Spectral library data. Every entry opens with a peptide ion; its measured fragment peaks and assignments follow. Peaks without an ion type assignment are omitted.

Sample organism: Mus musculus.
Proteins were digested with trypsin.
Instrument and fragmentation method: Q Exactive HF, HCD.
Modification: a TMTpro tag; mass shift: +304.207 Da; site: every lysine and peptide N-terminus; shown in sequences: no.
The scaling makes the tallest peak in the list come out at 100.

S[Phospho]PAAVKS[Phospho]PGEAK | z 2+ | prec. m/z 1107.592
305.21 <70> [cleaved tag]
451.32 <100> [y1]
522.36 <44> [y2]
542.33 <28> [b3-H3PO4]
613.36 <41> [b4-H3PO4]
640.30 <7> [b3]
651.40 <16> [y3]
708.42 <8> [y4]
712.43 <18> [b5-H3PO4]
771.51 <9> [int PAAVK]
787.46 <12> [y5-H2O]
805.48 <100> [y5]
823.00 <7> [y11-H3PO4++]
823.50 <10> [y11-H3PO4++ iso1]
874.50 <20> [y6-H3PO4]
1144.73 <15> [b6-H3PO4]
1306.80 <15> [y7-H3PO4]
1644.99 <18> [y11-H3PO4]
Confidence: almost certain

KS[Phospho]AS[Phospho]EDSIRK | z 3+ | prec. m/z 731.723
305.21 <71> [cleaved tag]
360.76 <11> [y3++]
403.77 <12> [b2-H3PO4++]
404.27 <100> [y4++]
451.32 <54> [y1]
461.79 <25> [y5++]
596.34 <18> [y8-H3PO4++]
737.52 <34> [b1]
806.54 <25> [b2-H3PO4]
807.54 <79> [y4]
Confidence: almost certain

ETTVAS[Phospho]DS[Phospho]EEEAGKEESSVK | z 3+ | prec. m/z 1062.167
305.21 <46> [cleaved tag]
406.26 <14> [a1]
434.26 <50> [b1]
451.32 <100> [y1]
490.33 <6> [int GK]
535.31 <15> [b2]
550.39 <18> [y2]
618.34 <18> [b3-H2O]
636.35 <40> [b3]
637.42 <20> [y3]
707.43 <16> [y4-NH3]
717.41 <23> [b4-H2O]
724.45 <22> [y4]
735.42 <41> [b4]
771.96 <17> [y9++]
806.46 <29> [b5]
836.48 <7> [y10++]
853.50 <22> [y5]
900.99 <7> [y11++]
964.53 <6> [y6-H2O]
982.54 <14> [y6]
990.51 <26> [b7-H3PO4]
1000.03 <12> [y13-H3PO4++]
1029.51 <6> [precursor-H3PO4+++]
Confidence: highly likely